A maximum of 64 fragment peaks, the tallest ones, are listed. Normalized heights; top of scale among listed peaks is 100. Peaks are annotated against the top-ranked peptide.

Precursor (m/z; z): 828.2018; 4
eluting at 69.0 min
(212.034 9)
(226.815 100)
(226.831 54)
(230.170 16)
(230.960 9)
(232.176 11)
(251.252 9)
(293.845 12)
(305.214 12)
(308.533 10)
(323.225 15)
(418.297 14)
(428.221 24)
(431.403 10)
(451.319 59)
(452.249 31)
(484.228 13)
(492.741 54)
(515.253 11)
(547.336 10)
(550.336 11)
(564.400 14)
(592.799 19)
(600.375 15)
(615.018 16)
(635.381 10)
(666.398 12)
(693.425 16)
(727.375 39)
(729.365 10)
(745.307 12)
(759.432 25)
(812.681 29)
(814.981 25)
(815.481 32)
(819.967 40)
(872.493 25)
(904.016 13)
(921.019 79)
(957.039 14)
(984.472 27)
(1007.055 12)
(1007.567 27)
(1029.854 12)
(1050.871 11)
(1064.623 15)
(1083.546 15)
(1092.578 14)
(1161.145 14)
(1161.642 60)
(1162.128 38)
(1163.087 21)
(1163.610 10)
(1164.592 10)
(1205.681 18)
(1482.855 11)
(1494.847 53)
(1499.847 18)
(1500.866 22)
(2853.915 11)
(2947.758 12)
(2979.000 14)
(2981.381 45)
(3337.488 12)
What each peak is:
451.32: y1 +K[TMTpro]
814.98: y12++
872.49: y13++ +N[Deamidated]
921.02: y14++ +P
1007.06: y16++ +TA
452.25: b1 +[TMTpro]-M[Oxidation]
727.38: b3 +FQ
984.47: b5 +QE
1083.55: b6 +V
305.21: tag ion
815.48: y12++ M+1
Suggested sequence: [TMTpro]-M[Oxidation]FQQEVTITAPN[Deamidated]GLHTRPAAQFVK[TMTpro] (prob. 0.40)
Observed mass: 3308.778 Da

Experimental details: Protease used: trypsin. Mass spectrometer: Orbitrap Fusion Lumos.